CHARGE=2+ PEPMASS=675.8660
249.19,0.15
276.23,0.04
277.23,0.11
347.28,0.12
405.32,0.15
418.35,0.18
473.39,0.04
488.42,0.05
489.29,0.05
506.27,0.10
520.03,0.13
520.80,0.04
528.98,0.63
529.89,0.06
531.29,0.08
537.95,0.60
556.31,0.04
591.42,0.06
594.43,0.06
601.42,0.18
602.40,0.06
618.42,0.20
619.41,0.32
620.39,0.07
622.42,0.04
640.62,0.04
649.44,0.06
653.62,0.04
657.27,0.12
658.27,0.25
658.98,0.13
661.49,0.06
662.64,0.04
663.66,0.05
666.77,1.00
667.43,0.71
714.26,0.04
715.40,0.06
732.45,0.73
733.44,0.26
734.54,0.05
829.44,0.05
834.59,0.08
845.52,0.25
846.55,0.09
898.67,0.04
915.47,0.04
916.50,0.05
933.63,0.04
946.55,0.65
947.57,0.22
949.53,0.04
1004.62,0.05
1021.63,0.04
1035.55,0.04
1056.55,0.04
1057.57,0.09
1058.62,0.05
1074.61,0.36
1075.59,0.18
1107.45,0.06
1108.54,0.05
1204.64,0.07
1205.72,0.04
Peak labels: 276.23 -> y2 +EK, 347.28 -> y3 +A, 418.35 -> y4 +A, 531.29 -> y5 +I, 618.42 -> y6 +S, 732.45 -> y7 +N, 845.52 -> y8 +L, 946.55 -> y9 +T, 1074.61 -> y10 +Q, 537.95 -> y10++, 594.43 -> y11++ +L, 277.23 -> b2 +YL, 405.32 -> b3 +Q, 506.27 -> b4 +T, 619.41 -> b5 +L, 933.63 -> b8 +NSI, 1004.62 -> b9 +A, 1204.64 -> b11 +AE, 1056.55 -> y10-H2O, 528.98 -> y10-H2O++, 488.42 -> b4-H2O, 915.47 -> b8-H2O, 916.50 -> b8-NH3, 249.19 -> a2, 591.42 -> a5, 601.42 -> b5-H2O or y6-NH3, 1057.57 -> y10-NH3 or b10-H2O, 666.77 -> precursor-H2O++, 620.39 -> b5 iso1, 846.55 -> y8 iso1, 947.57 -> y9 iso1, 1205.72 -> b11 iso1
Candidate peptides: {"YLQTLNSIAAEK": 0.99}
Modified residues: none | Formula: C60H99N15O20 | Precursor mass error: -1.2 ppm | Matched intensity: 70% | Observed mass: 1349.717 Da

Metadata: The material is from Magallana gigas. Sample details: material: gill mitochondria; extract: phosphoprotein-enriched mitochondrial proteins. Digestion: trypsin. Expect fragment mass errors of up to 0.5 m/z.